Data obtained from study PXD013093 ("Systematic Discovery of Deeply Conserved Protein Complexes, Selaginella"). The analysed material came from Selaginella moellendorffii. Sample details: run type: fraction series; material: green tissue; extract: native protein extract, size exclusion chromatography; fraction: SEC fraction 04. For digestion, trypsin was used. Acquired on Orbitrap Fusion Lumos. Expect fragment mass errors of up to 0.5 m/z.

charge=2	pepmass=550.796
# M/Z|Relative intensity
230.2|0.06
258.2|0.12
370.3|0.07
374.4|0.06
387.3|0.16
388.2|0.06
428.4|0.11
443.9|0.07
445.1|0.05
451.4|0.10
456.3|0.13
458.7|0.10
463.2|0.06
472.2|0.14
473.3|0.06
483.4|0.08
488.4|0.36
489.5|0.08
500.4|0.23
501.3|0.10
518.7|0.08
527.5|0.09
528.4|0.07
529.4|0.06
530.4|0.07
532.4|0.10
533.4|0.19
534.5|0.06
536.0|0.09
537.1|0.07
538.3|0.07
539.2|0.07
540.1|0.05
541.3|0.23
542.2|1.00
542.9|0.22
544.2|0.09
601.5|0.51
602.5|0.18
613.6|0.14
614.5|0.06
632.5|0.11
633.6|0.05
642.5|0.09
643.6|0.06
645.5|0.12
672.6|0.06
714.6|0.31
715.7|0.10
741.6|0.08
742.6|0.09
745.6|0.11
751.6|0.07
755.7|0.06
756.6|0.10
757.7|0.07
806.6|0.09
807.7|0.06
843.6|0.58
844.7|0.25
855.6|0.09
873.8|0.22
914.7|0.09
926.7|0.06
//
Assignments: {"y3+ +QAR": 374.4, "y4+ +N": 488.4, "y5+ +I": 601.5, "y6+ +I": 714.6, "y7+ +E": 843.6, "y8+ +A": 914.7, "b2+ +WA": 258.2, "b3+ +E": 387.3, "b4+ +I": 500.4, "b5+ +I": 613.6, "b7+ +NQ": 855.6, "b8+ +A": 926.7, "b3-NH3+": 370.3, "a2+": 230.2, "p-H2O++": 542.2, "b3+ isotope": 388.2, "y4+ isotope": 489.5, "b4+ isotope": 501.3, "y5+ isotope": 602.5, "b5+ isotope": 614.5, "y6+ isotope": 715.7, "y7+ isotope": 844.7}
Peptide matches:
1. WAEIINQAR (very strong, 99%)
Molecular formula: C49H77N15O14 | Calculated monoisotopic mass: 1099.5774 Da | Bonds covered: 8 of 8 | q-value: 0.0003